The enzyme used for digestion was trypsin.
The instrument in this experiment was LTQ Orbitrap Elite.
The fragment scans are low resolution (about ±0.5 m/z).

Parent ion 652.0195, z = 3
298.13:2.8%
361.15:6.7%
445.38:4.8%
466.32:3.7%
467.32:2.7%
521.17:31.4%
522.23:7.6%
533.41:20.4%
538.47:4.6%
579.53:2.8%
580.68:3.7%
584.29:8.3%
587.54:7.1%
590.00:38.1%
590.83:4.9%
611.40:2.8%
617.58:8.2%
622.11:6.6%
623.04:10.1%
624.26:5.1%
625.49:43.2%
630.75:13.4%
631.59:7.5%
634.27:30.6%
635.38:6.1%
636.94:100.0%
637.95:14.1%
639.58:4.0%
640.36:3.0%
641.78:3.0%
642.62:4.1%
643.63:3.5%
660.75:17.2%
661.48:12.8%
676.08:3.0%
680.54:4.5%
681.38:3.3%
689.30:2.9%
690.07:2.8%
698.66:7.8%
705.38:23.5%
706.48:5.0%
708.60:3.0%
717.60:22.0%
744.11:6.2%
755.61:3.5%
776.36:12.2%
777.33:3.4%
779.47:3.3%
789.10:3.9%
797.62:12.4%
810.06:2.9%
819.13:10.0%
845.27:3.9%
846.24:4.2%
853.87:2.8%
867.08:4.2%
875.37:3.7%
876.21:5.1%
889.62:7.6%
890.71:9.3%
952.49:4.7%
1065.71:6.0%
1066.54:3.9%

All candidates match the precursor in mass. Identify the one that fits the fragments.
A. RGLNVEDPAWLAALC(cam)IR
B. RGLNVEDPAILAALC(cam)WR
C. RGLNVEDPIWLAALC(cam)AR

Option B.

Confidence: 0.90
Peaks accounted for:
  361.15 y2
  521.17 y3
  634.27 y4
  705.38 y5
  776.36 y6
  952.49 b9
  533.41 b10 2+
  590.00 b11 2+
  625.49 b12 2+
  660.75 b13 2+
  717.60 b14 2+
  797.62 b15 2+
  890.71 b16 2+ or y16-H2O 2+
  635.38 y4 iso1
  706.48 y5 iso1
  777.33 y6 iso1